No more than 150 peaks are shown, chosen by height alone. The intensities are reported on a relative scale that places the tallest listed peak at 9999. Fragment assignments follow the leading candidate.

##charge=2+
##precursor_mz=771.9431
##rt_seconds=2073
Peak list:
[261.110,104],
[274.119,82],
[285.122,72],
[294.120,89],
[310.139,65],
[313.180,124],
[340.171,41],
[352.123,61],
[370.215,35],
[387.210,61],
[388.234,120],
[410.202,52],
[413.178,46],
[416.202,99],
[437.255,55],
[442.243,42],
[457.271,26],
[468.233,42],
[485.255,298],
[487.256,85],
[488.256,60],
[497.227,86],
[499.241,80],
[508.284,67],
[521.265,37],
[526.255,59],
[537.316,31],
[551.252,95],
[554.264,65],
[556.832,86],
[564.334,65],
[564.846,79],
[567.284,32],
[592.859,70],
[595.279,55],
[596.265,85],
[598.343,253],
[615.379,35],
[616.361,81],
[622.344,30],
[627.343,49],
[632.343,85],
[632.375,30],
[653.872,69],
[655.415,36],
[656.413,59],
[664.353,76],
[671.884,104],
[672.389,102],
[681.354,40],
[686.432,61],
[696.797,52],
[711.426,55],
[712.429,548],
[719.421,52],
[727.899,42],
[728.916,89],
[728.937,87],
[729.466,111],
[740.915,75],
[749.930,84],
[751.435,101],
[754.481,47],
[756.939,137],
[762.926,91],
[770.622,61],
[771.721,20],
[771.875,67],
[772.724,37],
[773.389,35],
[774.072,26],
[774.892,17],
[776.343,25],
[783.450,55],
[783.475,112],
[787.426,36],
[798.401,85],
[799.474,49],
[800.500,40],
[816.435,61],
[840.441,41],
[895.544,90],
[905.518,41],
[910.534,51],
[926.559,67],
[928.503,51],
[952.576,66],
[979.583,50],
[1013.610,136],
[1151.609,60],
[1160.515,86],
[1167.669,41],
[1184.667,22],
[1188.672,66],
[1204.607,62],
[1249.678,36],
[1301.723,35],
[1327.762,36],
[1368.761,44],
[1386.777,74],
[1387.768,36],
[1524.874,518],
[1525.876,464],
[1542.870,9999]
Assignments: y3 at 388.234, y4-17 at 485.255, y10^2 at 564.334, y5-17 at 598.343, y5 at 615.379, y13^2 at 671.884, y13^2+i at 672.389, y6-17 at 711.426, y14-18^2 at 719.421, prec-18^2 at 762.926, b9-17 at 798.401, y7 at 799.474, y8-17 at 895.544, b10 at 928.503, y9 at 1013.610, y11-17 at 1167.669, y11 at 1184.667, b14 at 1368.761, prec at 1542.870
Candidates:
1) SLGTGNTLALLNGRR (prob. 0.60)
2) something unlisted (prob. 0.40)
Measured neutral mass: 1541.872 Da

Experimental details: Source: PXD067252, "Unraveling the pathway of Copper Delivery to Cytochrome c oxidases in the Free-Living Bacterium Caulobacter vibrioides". The sample derives from Caulobacter vibrioides NA1000. The study examines how Caulobacter vibrioides delivers copper to its aa3-type and cbb3-type cytochrome c oxidases, including the roles of the FixI ATPase, the PccA chaperone, CtaG and the outer membrane receptor TccA. Label-free proteomics compared whole-cell proteomes of wild type and Cu-trafficking or oxidase mutants, and of cells grown aerobically or microaerobically in PYE medium. Sample conditions: strain: NA1000; material: whole cells. The protein sample was treated with trypsin for digestion. Instrument: timsTOF Pro.